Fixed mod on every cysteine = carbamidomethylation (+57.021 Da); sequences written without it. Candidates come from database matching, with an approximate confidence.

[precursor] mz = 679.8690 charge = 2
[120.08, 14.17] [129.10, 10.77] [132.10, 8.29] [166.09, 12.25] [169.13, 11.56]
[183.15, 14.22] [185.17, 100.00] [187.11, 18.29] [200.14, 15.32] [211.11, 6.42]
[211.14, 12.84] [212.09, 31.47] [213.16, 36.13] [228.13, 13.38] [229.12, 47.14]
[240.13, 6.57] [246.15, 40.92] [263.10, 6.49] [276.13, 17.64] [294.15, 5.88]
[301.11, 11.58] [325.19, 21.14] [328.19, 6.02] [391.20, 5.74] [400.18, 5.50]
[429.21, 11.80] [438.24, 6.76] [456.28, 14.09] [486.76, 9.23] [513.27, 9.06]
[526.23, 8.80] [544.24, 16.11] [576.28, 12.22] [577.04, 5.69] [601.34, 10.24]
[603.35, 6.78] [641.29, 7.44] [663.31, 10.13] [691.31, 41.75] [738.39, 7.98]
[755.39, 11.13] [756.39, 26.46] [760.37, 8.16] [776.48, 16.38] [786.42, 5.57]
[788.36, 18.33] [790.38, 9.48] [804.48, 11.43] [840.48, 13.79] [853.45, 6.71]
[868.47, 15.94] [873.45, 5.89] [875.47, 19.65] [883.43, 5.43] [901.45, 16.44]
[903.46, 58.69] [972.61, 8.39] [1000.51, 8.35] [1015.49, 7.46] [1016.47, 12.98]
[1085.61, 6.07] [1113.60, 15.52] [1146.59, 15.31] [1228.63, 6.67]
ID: IVDGQKDFPINL (confidence 0.99)
Formula: C62H99N15O19; Mass error: -0.5 ppm; Share of listed intensity explained: 56%; Cleavages seen: 8 of 11; From protein: Serine carboxypeptidase ctsa-1.1 (ctsa-1.1, P52717); Location: 175-186; Organism: Caenorhabditis elegans; Peptide ends: one end was not made by the enzyme
Annotated peaks: 185.17 -> a2 | 903.46 -> b8 | 229.12 -> y2-NH3 | 246.15 -> y2 | 213.16 -> b2 | 756.39 -> b7 | 325.19 -> int. PIN | 875.47 -> a8 | 1113.60 -> b10 | 1146.59 -> y10 | 183.15 -> int. PI-CO | 120.08 -> Imm-F | 456.28 -> y4 | 228.13 -> y2-H2O | 211.14 -> int. PI | 429.21 -> int. DGQK | 301.11 -> int. DGQ | 513.27 -> b5 | 1000.51 -> b9 | 132.10 -> y1 | 738.39 -> b7-H2O | 603.35 -> y5 | 1228.63 -> y11-NH3 | 263.10 -> int. DF | 1085.61 -> a10 | 328.19 -> b3 | 391.20 -> int. KDF | 400.18 -> int. VDGQ

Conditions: Sample source (organism): Caenorhabditis elegans. The sample: strain: syp-4::ha(ie29); gfp::cosa-1(meIs8); genotype: HA-tagged SYP-4, GFP-tagged COSA-1; material: meiotic nuclei from germline; time: young adult (48 hours after L1); medium: peptone-enriched nematode growth medium with E. coli OP50; treatment: bait: anti-HA antibody (SYP-4::HA); extract: anti-HA immunoprecipitation, in-gel digestion. The digest was prepared with chymotrypsin.